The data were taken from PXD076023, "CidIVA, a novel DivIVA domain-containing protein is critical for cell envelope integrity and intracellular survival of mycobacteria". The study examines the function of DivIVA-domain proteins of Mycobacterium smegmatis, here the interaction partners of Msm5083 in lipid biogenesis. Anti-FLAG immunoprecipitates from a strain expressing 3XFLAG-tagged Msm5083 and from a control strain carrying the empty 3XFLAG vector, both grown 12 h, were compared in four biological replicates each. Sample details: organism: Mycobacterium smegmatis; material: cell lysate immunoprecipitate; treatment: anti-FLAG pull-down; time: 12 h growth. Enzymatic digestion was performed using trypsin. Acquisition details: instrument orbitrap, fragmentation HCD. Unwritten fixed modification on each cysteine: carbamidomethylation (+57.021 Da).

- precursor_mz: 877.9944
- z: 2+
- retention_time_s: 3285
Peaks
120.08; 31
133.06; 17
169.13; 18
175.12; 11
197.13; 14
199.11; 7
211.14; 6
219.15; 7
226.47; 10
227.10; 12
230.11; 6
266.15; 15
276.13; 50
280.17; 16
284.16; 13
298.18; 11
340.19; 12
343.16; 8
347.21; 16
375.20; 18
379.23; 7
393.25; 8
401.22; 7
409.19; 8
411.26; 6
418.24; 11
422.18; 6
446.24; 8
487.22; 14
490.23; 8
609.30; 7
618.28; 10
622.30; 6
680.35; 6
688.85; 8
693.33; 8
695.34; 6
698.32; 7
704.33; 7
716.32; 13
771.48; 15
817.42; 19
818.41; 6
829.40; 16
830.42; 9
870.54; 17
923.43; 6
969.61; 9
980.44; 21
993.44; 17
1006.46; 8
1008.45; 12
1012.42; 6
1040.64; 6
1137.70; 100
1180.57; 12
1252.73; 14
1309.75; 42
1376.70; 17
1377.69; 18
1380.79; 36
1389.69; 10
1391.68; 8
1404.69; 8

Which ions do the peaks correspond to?
immonium F 120.08
y1 175.12
b3 276.13
internal VAGD 343.16
b4 375.20
a5 418.24
b5 446.24
b7 618.28
y7 771.48
y8 870.54
y9 969.61
y10 1040.64
y11 1137.70
y12 1252.73
y13 1309.75
y14 1380.79

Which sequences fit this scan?
AGFVAGDPAVVAELLAVR
Conf.: very strong, 99%
Alternatives: none close

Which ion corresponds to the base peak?
m/z 1137.70 is due to y11, that is, the last 11 residues (PAVVAELLAVR), charge 1+.

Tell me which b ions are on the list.
b3, b4, b5 and b7.

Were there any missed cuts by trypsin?
None were missed.

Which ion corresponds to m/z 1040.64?
The ion y10 gives the peak at m/z 1040.64; it corresponds to the last 10 residues (AVVAELLAVR), charge 1+.